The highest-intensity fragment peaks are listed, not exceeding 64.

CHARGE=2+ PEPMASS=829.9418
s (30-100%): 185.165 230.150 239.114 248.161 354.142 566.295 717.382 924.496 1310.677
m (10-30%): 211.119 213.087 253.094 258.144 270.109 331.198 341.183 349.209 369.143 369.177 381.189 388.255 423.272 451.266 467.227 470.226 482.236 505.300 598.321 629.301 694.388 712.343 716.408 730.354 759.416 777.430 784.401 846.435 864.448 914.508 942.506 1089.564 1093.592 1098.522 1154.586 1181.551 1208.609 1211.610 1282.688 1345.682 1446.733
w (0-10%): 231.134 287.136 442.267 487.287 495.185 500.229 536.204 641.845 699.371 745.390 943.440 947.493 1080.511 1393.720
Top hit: VITHDKTFPDGVTKT
ID confidence: almost certain
Chemical formula: C74H119N19O24
Calculated monoisotopic mass: 1657.8675 Da
Source protein: Small ribosomal subunit protein eS6 (rps-6, Q9NEN6)
Protein positions: 157-171
Species: Caenorhabditis elegans
Assignments: 230.150 [y2-H2O]; 185.165 [a2]; 248.161 [y2]; 717.382 [y7]; 566.295 [b5]; 1310.677 [b12]; 354.142 [int(THD)]; 239.114 [int(TH)]; 924.496 [b8-H2O]; 942.506 [b8]; 253.094 [int(HD)]; 1208.609 [y11]; 369.177 [int(PDGV)]; 505.300 [y5]; 349.209 [y3]; 1093.592 [y10]; 864.448 [y8]; 694.388 [b6]; 1154.586 [b10]; 470.226 [int(PDGVT)]; 482.236 [int(THDK)]; 331.198 [y3-H2O]; 914.508 [a8]; 270.109 [int(PDG)]; 211.119 [int(TH-CO)]; 598.321 [int(PDGVTK)]; 381.189 [int(HDK)]; 1446.733 [y13]; 1282.688 [a12]; 423.272 [a4]; 451.266 [b4]; 777.430 [b7-H2O]; 1211.610 [b11]; 258.144 [int(GVT)]; 846.435 [y8-H2O]; 1345.682 [y12]; 213.087 [int(PD)]; 467.227 [int(ITHD)]; 699.371 [y7-H2O]; 231.134 [y2-NH3]; 1393.720 [b13-H2O]; 487.287 [y5-H2O]; 947.493 [y9-H2O]

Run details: Sampled organism(s): Caenorhabditis elegans. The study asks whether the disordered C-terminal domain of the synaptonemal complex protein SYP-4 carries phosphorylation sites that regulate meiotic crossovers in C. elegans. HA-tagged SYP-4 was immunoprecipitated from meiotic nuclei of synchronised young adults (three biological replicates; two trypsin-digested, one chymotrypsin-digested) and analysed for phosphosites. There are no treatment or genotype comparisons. Experimental condition: strain: syp-4::ha(ie29); gfp::cosa-1(meIs8); genotype: HA-tagged SYP-4, GFP-tagged COSA-1; material: meiotic nuclei from germline; time: young adult (48 hours after L1); medium: peptone-enriched nematode growth medium with E. coli OP50; treatment: bait: anti-HA antibody (SYP-4::HA); extract: anti-HA immunoprecipitation, in-gel digestion. Peptides were produced with chymotrypsin as the protease.